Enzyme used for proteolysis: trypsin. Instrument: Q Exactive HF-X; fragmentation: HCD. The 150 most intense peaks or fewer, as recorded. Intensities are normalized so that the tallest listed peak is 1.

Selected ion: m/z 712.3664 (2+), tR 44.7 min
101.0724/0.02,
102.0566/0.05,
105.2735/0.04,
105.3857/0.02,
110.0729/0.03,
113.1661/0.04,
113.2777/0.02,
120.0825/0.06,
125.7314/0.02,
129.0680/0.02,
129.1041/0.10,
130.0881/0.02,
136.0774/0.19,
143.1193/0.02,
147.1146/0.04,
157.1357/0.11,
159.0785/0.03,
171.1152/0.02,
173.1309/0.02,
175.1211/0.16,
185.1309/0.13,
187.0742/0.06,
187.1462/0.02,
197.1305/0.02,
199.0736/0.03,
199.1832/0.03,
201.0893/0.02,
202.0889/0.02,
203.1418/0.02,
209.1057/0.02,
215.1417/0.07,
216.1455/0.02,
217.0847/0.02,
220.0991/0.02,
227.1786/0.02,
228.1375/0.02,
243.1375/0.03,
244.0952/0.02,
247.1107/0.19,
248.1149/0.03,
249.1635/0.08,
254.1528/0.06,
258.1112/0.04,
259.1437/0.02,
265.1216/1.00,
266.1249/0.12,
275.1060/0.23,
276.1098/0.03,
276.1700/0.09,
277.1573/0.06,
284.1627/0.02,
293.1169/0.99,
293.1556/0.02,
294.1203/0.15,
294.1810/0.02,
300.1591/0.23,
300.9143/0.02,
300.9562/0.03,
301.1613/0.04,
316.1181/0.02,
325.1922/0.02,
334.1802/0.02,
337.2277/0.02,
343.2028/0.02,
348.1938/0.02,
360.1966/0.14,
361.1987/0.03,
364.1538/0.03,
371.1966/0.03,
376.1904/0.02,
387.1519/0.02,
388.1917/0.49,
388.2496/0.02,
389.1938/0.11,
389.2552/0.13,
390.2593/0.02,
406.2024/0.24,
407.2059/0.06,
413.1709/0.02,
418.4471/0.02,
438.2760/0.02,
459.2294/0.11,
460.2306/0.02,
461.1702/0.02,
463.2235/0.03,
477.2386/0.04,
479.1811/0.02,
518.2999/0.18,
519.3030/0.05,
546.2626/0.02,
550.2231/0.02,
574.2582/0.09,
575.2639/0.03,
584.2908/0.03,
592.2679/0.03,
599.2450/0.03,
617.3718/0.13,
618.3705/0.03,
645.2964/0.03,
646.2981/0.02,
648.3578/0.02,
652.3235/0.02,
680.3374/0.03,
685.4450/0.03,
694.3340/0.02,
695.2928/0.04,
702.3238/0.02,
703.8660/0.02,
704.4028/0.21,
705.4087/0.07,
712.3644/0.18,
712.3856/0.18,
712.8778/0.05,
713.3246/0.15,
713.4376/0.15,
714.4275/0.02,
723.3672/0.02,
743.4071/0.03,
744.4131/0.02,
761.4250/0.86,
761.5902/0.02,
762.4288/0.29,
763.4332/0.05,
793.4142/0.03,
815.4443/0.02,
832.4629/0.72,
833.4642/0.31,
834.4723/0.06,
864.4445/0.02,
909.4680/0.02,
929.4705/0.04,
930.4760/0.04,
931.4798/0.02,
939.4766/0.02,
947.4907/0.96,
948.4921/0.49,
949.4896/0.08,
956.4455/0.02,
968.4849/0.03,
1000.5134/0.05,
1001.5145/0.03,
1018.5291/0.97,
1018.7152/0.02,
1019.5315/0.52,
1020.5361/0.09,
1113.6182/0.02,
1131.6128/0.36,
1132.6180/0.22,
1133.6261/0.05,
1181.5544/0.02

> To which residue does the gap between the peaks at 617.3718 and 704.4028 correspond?
The peaks are 87.0310 apart, matching serine (S) with residue mass 87.0320.

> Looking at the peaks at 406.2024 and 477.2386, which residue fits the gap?
The residue matching the gap of 71.0362 is alanine (A), residue mass 71.0371.

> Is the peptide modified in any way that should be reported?
No modification to report.

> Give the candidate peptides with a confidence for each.
EYLADAGSVELTR, probability 99%

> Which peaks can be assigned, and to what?
175.1211: y1, 276.1700: y2, 389.2552: y3, 518.2999: y4, 617.3718: y5, 704.4028: y6, 761.4250: y7, 832.4629: y8, 947.4907: y9, 1018.5291: y10, 1131.6128: y11, 293.1169: b2, 406.2024: b3, 477.2386: b4, 592.2679: b5, 259.1437: y2-NH3, 743.4071: y7-H2O, 1000.5134: y10-H2O, 275.1060: b2-H2O, 388.1917: b3-H2O, 459.2294: b4-H2O, 574.2582: b5-H2O, 645.2964: b6-H2O, 702.3238: b7-H2O, 102.0566: a1, 265.1216: a2, 712.3644: p 2+, 101.0724: internal AG-CO, 129.0680: internal AG, 157.1357: internal LA-CO, 159.0785: internal AD-CO, 185.1309: internal LA, 187.0742: internal AD, 187.1462: internal LT-CO, 197.1305: internal LT-H2O, 215.1417: internal LT, 243.1375: internal EL, 244.0952: internal DAG, 249.1635: internal YL-CO, 258.1112: internal ADA, 277.1573: internal YL, 300.1591: internal LAD, 348.1938: internal YLA, 371.1966: internal LADA, 463.2235: internal YLAD, 136.0774: imm(Y), 216.1455: internal LT iso1, 266.1249: a2 iso1, 276.1098: b2-H2O iso1, 294.1203: b2 iso1, 301.1613: internal LAD iso1, 389.1938: b3-H2O iso1, 390.2593: y3 iso1, 407.2059: b3 iso1, 460.2306: b4-H2O iso1, 519.3030: y4 iso1, 575.2639: b5-H2O iso1, 618.3705: y5 iso1, 646.2981: b6-H2O iso1, 705.4087: y6 iso1, 744.4131: y7-H2O iso1, 762.4288: y7 iso1, 763.4332: y7 iso2, 833.4642: y8 iso1, 834.4723: y8 iso2, 948.4921: y9 iso1, 949.4896: y9 iso2, 1001.5145: y10-H2O iso1, 1019.5315: y10 iso1, 1020.5361: y10 iso2, 1132.6180: y11 iso1, 1133.6261: y11 iso2

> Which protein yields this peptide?
Protease HtpX homolog (htpX, A0AB35FZ12, Leuconostoc gelidum), residues 230 to 242; it is shared, with other genes numbering 1.

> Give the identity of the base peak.
m/z 265.1216 is labelled a2, which refers to the first 2 residues (EY), charge 1+, minus CO.